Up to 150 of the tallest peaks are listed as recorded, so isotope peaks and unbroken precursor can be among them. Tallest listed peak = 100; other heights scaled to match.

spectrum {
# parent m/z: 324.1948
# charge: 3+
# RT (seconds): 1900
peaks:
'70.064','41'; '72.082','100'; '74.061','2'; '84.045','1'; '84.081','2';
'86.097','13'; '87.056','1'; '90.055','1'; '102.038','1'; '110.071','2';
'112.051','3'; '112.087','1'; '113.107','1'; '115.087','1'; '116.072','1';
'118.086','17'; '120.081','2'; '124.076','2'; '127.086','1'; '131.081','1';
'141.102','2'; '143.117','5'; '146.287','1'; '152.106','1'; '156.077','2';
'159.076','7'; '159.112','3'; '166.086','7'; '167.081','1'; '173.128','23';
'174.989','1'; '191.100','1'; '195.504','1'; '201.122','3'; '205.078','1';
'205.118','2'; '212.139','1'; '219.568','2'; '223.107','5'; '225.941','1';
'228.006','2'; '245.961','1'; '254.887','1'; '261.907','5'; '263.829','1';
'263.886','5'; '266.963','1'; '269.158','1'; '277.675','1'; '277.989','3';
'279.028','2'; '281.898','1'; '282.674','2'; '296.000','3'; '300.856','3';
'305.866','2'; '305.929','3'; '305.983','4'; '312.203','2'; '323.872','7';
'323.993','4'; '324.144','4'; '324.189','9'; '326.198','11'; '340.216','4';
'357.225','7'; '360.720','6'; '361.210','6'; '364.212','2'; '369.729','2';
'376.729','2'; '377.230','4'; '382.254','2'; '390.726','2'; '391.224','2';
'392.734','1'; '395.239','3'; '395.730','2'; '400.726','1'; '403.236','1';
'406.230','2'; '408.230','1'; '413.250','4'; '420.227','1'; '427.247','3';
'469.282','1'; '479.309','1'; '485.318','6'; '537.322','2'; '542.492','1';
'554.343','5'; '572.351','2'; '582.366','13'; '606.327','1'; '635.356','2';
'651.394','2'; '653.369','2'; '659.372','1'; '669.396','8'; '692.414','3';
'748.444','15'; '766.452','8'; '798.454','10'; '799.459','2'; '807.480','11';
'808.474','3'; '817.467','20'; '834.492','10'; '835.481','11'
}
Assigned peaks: 118.086: y1 +V, 205.118: y2 +S, 201.122: b2 +SI, 357.225: b3 +R, 485.318: b4 +K, 582.366: b5 +P, 340.216: b6^2 +P, 766.452: b7 +S, 427.247: b8^2 +S, 748.444: b7-18, 835.481: b8-18, 173.128: a2, 382.254: internal RKP, 479.309: internal RKPP, 70.064: P immonium, 72.082: V immonium, 84.081: K-17 immonium, 86.097: L/I immonium, 112.087: R-17 immonium
Assignment: SIRKPPSSV 0.99
Modified residues: none; Chemical formula: C42H75N13O13; Precursor mass error: +1.9 ppm; Explained intensity: 50%; Source protein: GAS2-like protein 3 (GAS2L3, Q86XJ1); Protein positions: 654-662; Order not shown by the fragments: S1-I2

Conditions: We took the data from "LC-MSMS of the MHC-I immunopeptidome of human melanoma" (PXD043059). The sample originates from Homo sapiens. Sample conditions: extract: MHC class I immunoprecipitated peptides. The peptides were not produced by a protease digestion step. Spectrometer: orbitrap.